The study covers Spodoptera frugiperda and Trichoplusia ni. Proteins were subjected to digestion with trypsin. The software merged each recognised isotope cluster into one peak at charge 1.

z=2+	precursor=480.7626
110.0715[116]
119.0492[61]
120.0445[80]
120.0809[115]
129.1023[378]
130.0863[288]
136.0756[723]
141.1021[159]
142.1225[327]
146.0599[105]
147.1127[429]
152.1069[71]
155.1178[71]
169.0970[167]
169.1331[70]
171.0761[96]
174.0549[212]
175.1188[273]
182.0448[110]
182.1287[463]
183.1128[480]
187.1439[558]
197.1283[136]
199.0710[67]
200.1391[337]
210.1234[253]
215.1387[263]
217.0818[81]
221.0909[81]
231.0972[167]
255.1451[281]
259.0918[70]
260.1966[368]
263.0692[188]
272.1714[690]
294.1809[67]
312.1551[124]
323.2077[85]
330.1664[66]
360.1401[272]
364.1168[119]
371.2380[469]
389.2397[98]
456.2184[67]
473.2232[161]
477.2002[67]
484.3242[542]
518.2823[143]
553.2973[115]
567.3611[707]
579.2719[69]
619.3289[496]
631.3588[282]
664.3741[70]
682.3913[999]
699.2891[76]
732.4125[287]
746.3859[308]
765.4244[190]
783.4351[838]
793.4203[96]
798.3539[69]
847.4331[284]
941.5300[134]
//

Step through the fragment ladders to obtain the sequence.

With a charge of 2+, the precursor at m/z 480.7626 amounts to 959.511 Da as a neutral molecule.

Start at 19.018 (water plus a proton) and follow the y series from the C-terminus:
y1 175.1188: +156.1010 = R
y2 272.1714: +97.0526 = P
y3 371.2380: +99.0666 = V
y4 484.3242: +113.0862 = L/I
y5 631.3588: +147.0346 = M(+15.99)
y6 746.3859: +115.0271 = D
y7 847.4331: +101.0472 = T
Intact peptide (MH+) less the final y ion: 113.08 = L/I

Beginning at a proton (1.007), read the b ions from the N-terminus:
b2 215.1387: +214.1314 = a gap that may be L/I + T (this step gives no order)
b3 330.1664: +115.0277 = D
b4 477.2002: +147.0338 = M(+15.99)

The match is ITDM[Oxidation]IVPR (calculated mass 959.511 Da). Caveat: nothing in these steps tells L from I.

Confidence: very high, 99%
Assigned peaks: {"175.1188": "y1", "187.1439": "a2", "197.1283": "b2-H2O", "215.1387": "b2", "255.1451": "y2-NH3", "272.1714": "y2", "312.1551": "b3-H2O", "330.1664": "b3", "364.1168": "internal-TDM[Oxidation]", "371.2380": "y3", "477.2002": "b4", "484.3242": "y4", "567.3611": "y5-CH4SO", "631.3588": "y5", "682.3913": "y6-CH4SO", "746.3859": "y6", "783.4351": "y7-CH4SO", "847.4331": "y7"}